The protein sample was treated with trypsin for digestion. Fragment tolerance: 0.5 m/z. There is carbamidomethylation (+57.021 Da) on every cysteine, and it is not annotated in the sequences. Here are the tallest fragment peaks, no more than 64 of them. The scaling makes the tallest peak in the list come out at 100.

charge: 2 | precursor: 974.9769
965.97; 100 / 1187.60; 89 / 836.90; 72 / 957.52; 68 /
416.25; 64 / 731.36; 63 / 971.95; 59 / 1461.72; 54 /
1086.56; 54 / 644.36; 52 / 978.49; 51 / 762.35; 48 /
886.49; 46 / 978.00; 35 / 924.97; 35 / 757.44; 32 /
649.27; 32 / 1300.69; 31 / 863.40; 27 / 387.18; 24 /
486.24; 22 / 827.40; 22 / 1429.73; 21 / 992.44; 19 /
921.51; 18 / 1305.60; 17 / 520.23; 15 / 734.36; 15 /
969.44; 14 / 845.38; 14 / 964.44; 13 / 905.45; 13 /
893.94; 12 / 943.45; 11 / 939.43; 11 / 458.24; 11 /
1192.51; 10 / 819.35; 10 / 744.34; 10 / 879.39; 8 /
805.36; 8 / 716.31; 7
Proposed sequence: M(+15.99)FKPELLSPAGTLQNMR
Assignment confidence: leaning
Measured neutral mass: 1947.939 Da
Explained peaks: b4 (520.23); b5 (649.27); a6 (734.36); b6-H2O or y6-H2O (744.34); y6 or b6 (762.35); y7 (819.35); precursor-H2O++ (965.97); y9-H2O (969.44); y11 (1187.60); y12 (1300.69); y13 (1429.73)